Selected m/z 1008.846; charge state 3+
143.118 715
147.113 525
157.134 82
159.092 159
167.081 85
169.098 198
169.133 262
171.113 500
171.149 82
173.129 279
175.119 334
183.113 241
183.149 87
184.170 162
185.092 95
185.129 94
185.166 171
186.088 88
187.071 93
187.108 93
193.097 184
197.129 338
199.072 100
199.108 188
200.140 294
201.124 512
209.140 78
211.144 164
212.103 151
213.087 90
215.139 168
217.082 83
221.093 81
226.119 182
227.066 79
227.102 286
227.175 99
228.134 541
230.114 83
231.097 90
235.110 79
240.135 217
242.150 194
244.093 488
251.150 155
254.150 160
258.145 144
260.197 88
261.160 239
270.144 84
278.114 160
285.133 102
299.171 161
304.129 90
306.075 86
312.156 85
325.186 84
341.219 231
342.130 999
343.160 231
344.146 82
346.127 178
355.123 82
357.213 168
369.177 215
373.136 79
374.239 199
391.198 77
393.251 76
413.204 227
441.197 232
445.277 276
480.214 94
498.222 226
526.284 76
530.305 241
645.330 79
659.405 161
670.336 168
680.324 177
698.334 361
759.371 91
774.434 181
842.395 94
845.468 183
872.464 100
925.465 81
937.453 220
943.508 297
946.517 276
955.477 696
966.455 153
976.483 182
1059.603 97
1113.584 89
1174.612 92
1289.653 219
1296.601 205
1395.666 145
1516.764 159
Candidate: KEPVGDESIPEDVLNLDDLTADTLANLK (0.99)
Modified residues: none
Formula: C130H214N32O50
Calculated monoisotopic mass: 3023.5187 Da
Matched intensity: 40%
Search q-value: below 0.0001
Measured neutral mass: 3023.516 Da
Order not fixed by the main ion series: K1-E2, P3-S8, P10-D12, N15-L16, T23-L24
Fragment matches: 147.113: y1, 169.098: b3-H2O^2, 240.135: b2-H2O, 254.150: int PVG, 258.145: b2, 260.197: y2, 299.171: int LAN, 341.219: int LNL, 342.130: int PED, 343.160: int NLD, 344.146: int EDV, 357.213: y3-NH3, 369.177: b7-H2O^2, 374.239: y3, 441.197: int PEDV, 445.277: y4, 498.222: int PVGDE, 530.305: y10^2, 645.330: y12^2, 659.405: y6, 698.334: b13^2, 774.434: y7, 842.395: b8, 845.468: y8, 937.453: b9-H2O, 946.517: y9, 955.477: b9, 1059.603: y10, 1174.612: y11, 1289.653: y12, 1296.601: b12, 1395.666: b13, 1516.764: y14

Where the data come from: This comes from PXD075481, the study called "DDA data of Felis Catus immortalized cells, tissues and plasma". The biological source of the sample is Felis catus. Recorded for this sample: material: brain tissue; health: healthy. The protease used was trypsin. Instrument: Q Exactive HF; fragmentation: HCD.